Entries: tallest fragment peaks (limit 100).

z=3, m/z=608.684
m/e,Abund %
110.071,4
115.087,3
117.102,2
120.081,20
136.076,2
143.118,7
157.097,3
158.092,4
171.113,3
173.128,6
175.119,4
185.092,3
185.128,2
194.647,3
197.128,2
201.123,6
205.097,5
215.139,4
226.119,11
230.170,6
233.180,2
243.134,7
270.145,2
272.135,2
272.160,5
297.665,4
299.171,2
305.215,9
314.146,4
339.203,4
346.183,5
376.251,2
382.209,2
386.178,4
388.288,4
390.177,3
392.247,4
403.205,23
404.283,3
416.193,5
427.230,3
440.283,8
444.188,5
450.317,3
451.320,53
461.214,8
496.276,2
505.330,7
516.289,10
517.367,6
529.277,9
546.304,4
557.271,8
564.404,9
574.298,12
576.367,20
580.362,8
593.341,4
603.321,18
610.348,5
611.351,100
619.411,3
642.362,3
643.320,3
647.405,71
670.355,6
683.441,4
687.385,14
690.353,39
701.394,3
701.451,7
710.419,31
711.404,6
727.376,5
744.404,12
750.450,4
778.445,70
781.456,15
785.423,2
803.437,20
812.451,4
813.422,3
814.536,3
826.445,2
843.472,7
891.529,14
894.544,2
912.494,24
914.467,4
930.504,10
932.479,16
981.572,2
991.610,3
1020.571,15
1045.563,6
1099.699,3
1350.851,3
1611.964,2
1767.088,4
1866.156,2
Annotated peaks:
120.081  Imm-F
205.097  b(2)
272.160  internal-SLA
297.665  y(2)-17(2+)
299.171  internal-NAI
305.215  cleaved tag
314.146  internal-GANA
390.177  b(4)
444.188  b(5)-17
451.320  y(1)
461.214  b(5)
546.304  a(6)
557.271  b(6)-17
574.298  b(6)
593.341  y(2)-18
611.351  y(2)
670.355  b(7)-17
687.385  b(7)
710.419  y(3)
727.376  b(8)-17
744.404  b(8)
781.456  y(4)
826.445  b(9)-17
843.472  b(9)
894.544  y(5)
912.494  b(10)-18
930.504  b(10)
981.572  y(6)
Proposed sequence: FGANAILGVSLAVC(+57.02)K(+304.21) [near certain, 99%]
Monoisotopic mass: 1823.0300 Da; Matched intensity: 40%; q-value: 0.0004; Neutral mass: 1823.030 Da

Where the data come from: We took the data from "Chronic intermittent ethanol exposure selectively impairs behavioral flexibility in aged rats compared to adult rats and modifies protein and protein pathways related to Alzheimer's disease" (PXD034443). Sample organism: Rattus norvegicus. Sample details: material: hippocampus; time: young adult (8 weeks old at start); tmt mix: ethanol gavage and water gavage rats; fraction: 17. The protease used was trypsin. Spectra were acquired on Q Exactive HF.